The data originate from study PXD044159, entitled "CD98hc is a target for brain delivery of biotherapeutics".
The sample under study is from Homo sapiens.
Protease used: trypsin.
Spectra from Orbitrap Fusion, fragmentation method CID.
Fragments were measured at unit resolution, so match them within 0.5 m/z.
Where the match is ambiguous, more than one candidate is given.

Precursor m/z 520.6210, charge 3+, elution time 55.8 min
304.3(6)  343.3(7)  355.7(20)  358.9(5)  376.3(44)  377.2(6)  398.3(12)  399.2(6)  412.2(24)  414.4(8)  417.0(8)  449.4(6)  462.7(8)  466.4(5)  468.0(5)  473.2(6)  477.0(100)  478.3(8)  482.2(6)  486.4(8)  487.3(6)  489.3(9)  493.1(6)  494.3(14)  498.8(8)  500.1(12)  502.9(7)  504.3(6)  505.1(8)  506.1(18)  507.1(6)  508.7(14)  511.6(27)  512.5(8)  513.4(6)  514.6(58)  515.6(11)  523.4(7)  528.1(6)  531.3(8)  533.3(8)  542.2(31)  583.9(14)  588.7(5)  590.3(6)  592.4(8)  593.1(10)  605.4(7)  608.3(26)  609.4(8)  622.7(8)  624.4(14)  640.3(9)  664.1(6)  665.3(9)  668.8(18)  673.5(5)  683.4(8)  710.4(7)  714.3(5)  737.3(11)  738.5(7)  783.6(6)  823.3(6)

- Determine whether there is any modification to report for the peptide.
  Yes. On the peptide: a TMT 6/10/11-plex tag on the N-terminus and a TMT 6/10/11-plex tag on K9.

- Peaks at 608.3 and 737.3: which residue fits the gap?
  The difference is 129.0, which corresponds to glutamate (E), residue mass 129.0.

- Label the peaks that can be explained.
  376.3,y1 +K[TMT6plex]
608.3,y3 +MT
737.3,y4 +E
466.4,b2 +[TMT6plex]-VH
710.4,b4 +ED
355.7,b4^2+
823.3,b5 +I
412.2,b5^2+
477.0,b6^2+ +E
542.2,b7^2+ +M
593.1,b8^2+ +T
583.9,b8-18^2+
514.6,precursor-18^3+
377.2,y1 iso1
609.4,y3 iso1

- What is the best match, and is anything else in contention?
  1. [TMT6plex]-VHEDIEMTK[TMT6plex] - 0.98

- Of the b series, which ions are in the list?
  b2, b4, b5, b6, b7 and b8.

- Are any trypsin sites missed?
  There are none.

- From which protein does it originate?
  Excitatory amino acid transporter 2 (SLC1A2, P43004), residues 510 to 518.